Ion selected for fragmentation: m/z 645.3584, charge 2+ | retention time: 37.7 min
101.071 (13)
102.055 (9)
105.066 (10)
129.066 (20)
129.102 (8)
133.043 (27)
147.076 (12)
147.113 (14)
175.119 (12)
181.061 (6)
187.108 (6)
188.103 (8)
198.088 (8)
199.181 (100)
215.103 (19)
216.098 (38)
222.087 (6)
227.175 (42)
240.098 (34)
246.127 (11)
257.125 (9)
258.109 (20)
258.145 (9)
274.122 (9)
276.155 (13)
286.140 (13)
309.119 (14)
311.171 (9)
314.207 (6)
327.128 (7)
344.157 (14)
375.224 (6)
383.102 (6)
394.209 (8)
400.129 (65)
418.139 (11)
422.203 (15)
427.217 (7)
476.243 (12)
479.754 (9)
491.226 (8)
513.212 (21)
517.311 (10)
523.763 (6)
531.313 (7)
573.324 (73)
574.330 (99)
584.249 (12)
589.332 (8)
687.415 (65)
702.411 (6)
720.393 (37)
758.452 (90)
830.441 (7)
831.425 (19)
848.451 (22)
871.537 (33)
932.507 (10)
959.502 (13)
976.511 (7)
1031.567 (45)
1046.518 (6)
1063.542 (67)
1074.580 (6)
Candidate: LLSQQFPTVEK
Estimated probability: 99%
Modified residues: none
Elemental formula: C59H96N14O18
Bond coverage: 8 of 10
Precursor neutral mass: 1288.702 Da
What each peak is: [(101.071, "imm Q"), (102.055, "imm E"), (129.102, "y1-H2O"), (147.113, "y1"), (199.181, "a2"), (227.175, "b2"), (258.145, "y2-H2O"), (276.155, "y2"), (314.207, "b3"), (344.157, "internal SQQ"), (375.224, "y3"), (427.217, "internal PTVE"), (479.754, "y8-H2O^2"), (491.226, "internal SQQF"), (523.763, "y9-NH3^2"), (573.324, "y5"), (720.393, "y6"), (830.441, "y7-H2O"), (831.425, "y7-NH3"), (848.451, "y7"), (976.511, "y8"), (1046.518, "y9-NH3"), (1063.542, "y9")]
Looks chimeric with: EQC(+57.02)LALGTQLR, 2+, precursor 644.84. Ions: y1 175.119, b2 258.109, b3 418.139, y4 517.311, y5 574.330, y6 687.415, y7 758.452, y8 871.537, y9 1031.567

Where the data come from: Sample source (organism): Synechocystis sp. PCC 6803 substr. GT-I. Sample details: strain: PCC 6803 substrain GT-I; material: cells; medium: BG-11; setting: turbidostat photobioreactor, artificial day-night light regime, 7% CO2. The sample was digested using trypsin. The fragmentation method was HCD, and the measurements were made on Q Exactive HF.